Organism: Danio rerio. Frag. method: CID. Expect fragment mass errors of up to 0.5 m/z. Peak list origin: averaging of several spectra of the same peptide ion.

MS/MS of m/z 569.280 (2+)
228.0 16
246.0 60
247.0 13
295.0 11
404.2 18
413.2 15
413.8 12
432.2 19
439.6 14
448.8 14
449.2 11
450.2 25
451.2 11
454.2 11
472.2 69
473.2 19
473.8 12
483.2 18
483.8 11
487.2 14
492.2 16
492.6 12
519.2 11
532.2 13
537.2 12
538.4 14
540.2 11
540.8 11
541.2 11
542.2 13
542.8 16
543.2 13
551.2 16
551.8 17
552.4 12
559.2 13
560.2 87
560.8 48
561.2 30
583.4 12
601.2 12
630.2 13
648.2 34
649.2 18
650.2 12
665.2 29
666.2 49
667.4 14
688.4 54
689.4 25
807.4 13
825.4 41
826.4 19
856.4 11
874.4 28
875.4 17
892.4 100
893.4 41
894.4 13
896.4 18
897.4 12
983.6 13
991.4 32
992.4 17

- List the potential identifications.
  1. GPSAHSEPEVK, probability 99%

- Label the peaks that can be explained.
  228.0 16 none
246.0 60 y2
247.0 13 none
295.0 11 b4-H2O
404.2 18 none
413.2 15 y7^2
413.8 12 none
432.2 19 b5-H2O
439.6 14 none
448.8 14 y8^2
449.2 11 none
450.2 25 b5
451.2 11 none
454.2 11 y4-H2O
472.2 69 y4
473.2 19 y4 M+1
473.8 12 none
483.2 18 none
483.8 11 none
487.2 14 none
492.2 16 y9^2
492.6 12 none
519.2 11 b6-H2O
532.2 13 none
537.2 12 b6
538.4 14 none
540.2 11 none
540.8 11 y10^2
541.2 11 none
542.2 13 none
542.8 16 none
543.2 13 none
551.2 16 none
551.8 17 none
552.4 12 none
559.2 13 none
560.2 87 precursor-H2O^2
560.8 48 none
561.2 30 none
583.4 12 none
601.2 12 y5
630.2 13 none
648.2 34 b7-H2O
649.2 18 b7-H2O M+1
650.2 12 none
665.2 29 none
666.2 49 b7
667.4 14 none
688.4 54 y6
689.4 25 y6 M+1
807.4 13 y7-H2O
825.4 41 y7
826.4 19 y7 M+1
856.4 11 none
874.4 28 b9-H2O
875.4 17 b9-H2O M+1
892.4 100 b9
893.4 41 b9 M+1
894.4 13 none
896.4 18 y8
897.4 12 y8 M+1
983.6 13 none
991.4 32 b10
992.4 17 b10 M+1